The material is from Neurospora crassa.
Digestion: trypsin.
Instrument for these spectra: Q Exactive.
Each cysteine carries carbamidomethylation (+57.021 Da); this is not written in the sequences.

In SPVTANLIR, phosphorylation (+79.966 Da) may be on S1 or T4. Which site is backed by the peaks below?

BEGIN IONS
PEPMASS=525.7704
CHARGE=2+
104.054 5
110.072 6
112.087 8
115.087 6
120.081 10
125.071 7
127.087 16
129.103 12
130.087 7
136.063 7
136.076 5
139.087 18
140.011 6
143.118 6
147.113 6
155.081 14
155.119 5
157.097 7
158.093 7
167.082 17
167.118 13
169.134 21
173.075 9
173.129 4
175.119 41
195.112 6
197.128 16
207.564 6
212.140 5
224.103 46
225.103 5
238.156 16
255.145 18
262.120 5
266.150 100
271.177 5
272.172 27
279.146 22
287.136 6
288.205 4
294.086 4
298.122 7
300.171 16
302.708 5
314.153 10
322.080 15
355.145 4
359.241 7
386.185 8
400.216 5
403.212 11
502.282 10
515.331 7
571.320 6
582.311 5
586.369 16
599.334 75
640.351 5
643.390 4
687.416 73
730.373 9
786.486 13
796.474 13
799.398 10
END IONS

What is seen for y6 at 687.416 and y7 at 786.486 fits S1 and does not fit T4. Answer: S1 (S[Phospho]PVTANLIR).

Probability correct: 99%
Peaks accounted for: 266.150: b3-98, 687.416: y6, 175.119: y1, 167.082: b2-98, 586.369: y5, 786.486: y7, 112.087: R-17 immonium, 158.093: y1-17, 515.331: y4, 287.136: internal TAN, 140.011: a1, 271.177: y2-17, 288.205: y2